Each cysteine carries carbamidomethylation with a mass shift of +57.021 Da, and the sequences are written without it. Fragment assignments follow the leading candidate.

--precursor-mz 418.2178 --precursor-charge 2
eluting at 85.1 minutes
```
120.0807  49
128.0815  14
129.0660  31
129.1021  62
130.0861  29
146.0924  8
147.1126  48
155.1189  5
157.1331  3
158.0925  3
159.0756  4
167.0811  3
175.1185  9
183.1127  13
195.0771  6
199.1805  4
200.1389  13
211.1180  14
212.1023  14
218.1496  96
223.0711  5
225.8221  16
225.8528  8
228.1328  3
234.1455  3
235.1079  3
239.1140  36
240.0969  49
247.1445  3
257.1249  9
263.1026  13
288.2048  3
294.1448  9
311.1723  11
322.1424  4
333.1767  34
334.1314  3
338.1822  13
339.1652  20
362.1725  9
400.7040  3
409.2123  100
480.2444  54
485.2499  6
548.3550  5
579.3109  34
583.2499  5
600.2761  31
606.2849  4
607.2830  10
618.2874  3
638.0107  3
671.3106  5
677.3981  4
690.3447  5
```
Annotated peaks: imm. F (120.0807), y_1-H2O (129.1021), y_1-NH3 (130.0861), y_1 (147.1126), y_2-H2O (200.1389), y_2 (218.1496), internal-QV (228.1328), internal-FD-CO (235.1079), b_2-H2O (239.1140), b_2-NH3 (240.0969), internal-VF (247.1445), b_2 (257.1249), internal-FD (263.1026), y_3 (333.1767), b_3-H2O (338.1822), b_3-NH3 (339.1652), internal-VFD (362.1725), precursor-H2O^2+ (409.2123), y_4 (480.2444), b_4-H2O (485.2499), y_5 (579.3109), b_5-H2O (600.2761), b_5 (618.2874), b_6-H2O (671.3106), y_6-NH3 (690.3447)
Peptide matches: {"QQVFDAK": 0.99}
Elemental formula: C37H58N10O12
Calculated monoisotopic mass: 834.4236 Da
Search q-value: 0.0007
Protein's organism: Homo sapiens
Neutral mass: 834.421 Da
Cleavage: one end was not made by the enzyme
Order not fixed by the main ion series: none

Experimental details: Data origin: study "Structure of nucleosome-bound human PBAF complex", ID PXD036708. The sample analysed here came from Homo sapiens. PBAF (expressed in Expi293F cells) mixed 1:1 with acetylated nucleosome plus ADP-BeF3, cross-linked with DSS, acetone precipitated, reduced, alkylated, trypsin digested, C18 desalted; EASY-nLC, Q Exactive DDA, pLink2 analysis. Sample conditions: strain: Expi293F; material: purified recombinant PBAF complex bound to acetylated nucleosome; treatment: DSS cross-linking with ADP-BeF3. The sample was digested using trypsin. The measurements used Q Exactive as the mass spectrometer and HCD for fragmentation.